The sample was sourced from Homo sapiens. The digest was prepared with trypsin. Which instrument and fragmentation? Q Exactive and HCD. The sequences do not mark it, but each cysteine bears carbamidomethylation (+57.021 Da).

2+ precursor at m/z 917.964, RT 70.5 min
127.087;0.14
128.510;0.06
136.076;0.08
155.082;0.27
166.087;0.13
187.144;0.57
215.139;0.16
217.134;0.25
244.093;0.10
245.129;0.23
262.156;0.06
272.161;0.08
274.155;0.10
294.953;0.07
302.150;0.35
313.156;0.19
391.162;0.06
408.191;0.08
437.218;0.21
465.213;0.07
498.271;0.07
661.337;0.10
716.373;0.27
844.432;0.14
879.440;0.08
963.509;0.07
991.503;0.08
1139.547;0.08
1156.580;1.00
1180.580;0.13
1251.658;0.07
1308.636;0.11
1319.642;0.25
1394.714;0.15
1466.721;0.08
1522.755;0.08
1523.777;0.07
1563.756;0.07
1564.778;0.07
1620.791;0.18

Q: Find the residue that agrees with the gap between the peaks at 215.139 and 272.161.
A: For a gap of 57.022, the match is glycine (G), with residue mass 57.021.

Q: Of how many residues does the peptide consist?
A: 15 residues in total.

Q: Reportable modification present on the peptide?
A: Negative.

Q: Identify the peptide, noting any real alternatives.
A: TLGPFYPSRLFDQFF (0.99)

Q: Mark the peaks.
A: 1156.580 y9, 187.144 a2, 302.150 internal GPF, 155.082 internal GP, 716.373 internal PSRLFD, 217.134 internal PF-CO, 1319.642 y10, 245.129 internal PF, 313.156 y2, 1620.791 y13, 215.139 b2, 1394.714 b12, 127.087 internal GP-CO, 166.087 y1, 661.337 b6-H2O, 244.093 internal DQ, 136.076 imm Y, 1466.721 y11, 408.191 internal PFY, 272.161 b3, 1139.547 y9-NH3, 465.213 internal GPFY, 498.271 b5-H2O, 1563.756 y12, 391.162 internal FDQ

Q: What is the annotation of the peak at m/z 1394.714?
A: m/z 1394.714 is labelled b12, which refers to the first 12 residues (TLGPFYPSRLFD), charge 1+.

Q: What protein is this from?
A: Alpha-crystallin A chain (CRYAA, P02489), residues 13 to 27.

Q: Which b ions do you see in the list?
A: b2, b3 and b12.

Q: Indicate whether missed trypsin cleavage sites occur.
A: 1 in total, after R9.